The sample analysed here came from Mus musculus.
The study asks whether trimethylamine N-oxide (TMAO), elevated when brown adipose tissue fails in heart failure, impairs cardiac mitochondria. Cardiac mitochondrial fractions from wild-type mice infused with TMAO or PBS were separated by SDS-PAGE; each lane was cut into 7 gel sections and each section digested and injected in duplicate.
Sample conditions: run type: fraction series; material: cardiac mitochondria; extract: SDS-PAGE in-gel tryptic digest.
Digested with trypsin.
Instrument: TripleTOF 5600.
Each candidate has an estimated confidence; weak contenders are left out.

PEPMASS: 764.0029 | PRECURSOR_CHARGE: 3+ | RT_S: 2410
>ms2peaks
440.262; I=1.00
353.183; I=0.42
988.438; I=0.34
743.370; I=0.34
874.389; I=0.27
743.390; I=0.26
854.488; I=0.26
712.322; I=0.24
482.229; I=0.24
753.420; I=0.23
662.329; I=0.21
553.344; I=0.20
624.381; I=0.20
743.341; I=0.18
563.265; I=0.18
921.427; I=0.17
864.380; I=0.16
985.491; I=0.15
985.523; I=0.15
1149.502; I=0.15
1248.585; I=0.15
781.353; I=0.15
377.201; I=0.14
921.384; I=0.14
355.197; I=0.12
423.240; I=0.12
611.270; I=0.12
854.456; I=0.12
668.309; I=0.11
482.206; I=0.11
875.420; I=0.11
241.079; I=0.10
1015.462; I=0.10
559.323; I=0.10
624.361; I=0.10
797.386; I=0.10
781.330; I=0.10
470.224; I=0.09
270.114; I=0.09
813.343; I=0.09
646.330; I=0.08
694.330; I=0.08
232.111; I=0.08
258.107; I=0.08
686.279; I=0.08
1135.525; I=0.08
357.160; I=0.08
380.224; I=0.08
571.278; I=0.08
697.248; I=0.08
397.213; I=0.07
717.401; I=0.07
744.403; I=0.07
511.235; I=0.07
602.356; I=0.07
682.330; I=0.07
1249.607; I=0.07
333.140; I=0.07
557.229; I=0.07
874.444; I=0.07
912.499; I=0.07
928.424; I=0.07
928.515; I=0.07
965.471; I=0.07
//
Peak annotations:
ion	m/z
y3 +TEK	377.201
y5 +DA	563.265
y7 +DW	864.380
y8 +G	921.384
y10 +DL	1149.502
y11 +V	1248.585
b5	557.229
b6 +E	686.279
Proposed peptide: EC[Carbamidomethyl]PGIEPVC[Carbamidomethyl]VDLGDWDATEK (very likely, 90%)
Mods: carbamidomethylation on C2 and carbamidomethylation on C9 | Elemental formula: C97H148N24O36S2 | Calculated mass: 2288.9929 Da | Explained intensity: 11% | Organism: Mus musculus | Stretches of unproven order: E1-I5, P7-C9, D11-L12, D14-W15, D16-A17, T18-K20